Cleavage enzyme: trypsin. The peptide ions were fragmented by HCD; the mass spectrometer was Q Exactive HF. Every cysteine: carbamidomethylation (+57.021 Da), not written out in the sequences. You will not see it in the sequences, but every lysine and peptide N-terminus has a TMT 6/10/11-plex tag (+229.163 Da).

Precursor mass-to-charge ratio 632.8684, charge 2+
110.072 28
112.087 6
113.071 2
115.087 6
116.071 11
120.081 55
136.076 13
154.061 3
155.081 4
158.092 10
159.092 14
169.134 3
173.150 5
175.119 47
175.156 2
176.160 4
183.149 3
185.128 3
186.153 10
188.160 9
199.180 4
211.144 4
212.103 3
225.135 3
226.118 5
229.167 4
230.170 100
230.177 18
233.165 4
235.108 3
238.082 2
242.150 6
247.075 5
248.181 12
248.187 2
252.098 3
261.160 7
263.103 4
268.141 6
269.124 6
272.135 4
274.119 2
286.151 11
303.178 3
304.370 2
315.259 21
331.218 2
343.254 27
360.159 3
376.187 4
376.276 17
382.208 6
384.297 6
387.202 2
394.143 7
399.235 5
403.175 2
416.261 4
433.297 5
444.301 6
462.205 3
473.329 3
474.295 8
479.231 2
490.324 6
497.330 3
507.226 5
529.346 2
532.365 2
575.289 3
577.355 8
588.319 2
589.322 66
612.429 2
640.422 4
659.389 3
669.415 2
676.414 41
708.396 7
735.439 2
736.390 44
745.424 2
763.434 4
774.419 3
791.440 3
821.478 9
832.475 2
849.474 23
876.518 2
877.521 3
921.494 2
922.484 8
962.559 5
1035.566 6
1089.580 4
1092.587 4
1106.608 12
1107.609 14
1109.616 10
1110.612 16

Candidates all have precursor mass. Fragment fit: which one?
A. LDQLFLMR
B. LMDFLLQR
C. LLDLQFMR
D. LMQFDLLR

Choose B, LMDFLLQR.

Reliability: 99%
Fragment matches:
112.087 → imm(R-NH3)
120.081 → imm(F)
158.092 → y1-NH3
175.119 → y1
230.170 → whole tag
233.165 → FL-CO internal
235.108 → DF-CO internal
242.150 → LQ internal
247.075 → MD internal
261.160 → FL internal
263.103 → DF internal
286.151 → y2-NH3
303.178 → y2
315.259 → a1
343.254 → b1
376.187 → DFL internal
394.143 → MDF internal
399.235 → y3-NH3
416.261 → y3
474.295 → b2
507.226 → MDFL internal
529.346 → y4
589.322 → b3
659.389 → y5-NH3
676.414 → y5
708.396 → a4
736.390 → b4
774.419 → y6-NH3
791.440 → y6
821.478 → a5
849.474 → b5
922.484 → y7
962.559 → b6